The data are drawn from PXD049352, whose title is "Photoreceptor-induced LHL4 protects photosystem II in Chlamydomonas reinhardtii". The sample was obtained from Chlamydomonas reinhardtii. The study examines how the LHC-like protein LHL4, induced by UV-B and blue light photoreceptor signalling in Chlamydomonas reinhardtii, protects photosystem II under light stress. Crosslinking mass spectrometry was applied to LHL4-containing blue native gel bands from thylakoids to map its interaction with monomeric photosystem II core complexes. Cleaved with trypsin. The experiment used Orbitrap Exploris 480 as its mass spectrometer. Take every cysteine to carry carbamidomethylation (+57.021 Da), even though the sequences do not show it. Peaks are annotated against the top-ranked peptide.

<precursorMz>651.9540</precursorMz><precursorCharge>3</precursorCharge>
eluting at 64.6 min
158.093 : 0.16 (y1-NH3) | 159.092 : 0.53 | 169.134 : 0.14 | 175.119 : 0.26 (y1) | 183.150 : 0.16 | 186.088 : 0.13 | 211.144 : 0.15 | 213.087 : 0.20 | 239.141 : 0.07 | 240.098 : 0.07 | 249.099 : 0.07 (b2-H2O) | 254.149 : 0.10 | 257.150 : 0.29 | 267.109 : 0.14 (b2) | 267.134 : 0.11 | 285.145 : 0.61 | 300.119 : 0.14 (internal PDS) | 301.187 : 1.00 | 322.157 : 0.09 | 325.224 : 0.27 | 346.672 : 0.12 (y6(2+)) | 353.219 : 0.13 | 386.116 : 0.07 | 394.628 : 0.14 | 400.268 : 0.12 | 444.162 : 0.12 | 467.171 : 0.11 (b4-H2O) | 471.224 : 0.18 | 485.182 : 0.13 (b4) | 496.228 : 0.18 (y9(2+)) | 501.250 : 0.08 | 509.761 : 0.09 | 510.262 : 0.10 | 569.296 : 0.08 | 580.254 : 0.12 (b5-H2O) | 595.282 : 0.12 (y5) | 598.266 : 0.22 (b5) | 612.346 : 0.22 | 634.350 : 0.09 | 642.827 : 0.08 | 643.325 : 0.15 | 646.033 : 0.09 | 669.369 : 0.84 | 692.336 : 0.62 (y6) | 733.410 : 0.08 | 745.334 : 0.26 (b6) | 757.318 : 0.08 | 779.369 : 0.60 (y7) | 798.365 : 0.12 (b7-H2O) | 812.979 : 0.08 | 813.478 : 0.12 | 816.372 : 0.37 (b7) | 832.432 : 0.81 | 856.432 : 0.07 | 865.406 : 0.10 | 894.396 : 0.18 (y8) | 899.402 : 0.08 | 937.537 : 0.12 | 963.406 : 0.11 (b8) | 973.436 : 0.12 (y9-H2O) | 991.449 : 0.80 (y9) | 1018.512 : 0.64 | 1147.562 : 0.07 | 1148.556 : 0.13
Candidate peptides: {"EHSMIFAM(+15.99)PDSPGEFSR": 0.99}
PTMs: oxidation on M8
Chemical formula: C84H124N22O28S2
Calculated mass: 1952.8397 Da
Mass error: +0.2 ppm
Bond coverage: 11 of 16
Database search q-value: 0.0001
Organism: Chlamydomonas reinhardtii
Order taken from the database: E1-H2, S3-M4, G13-S16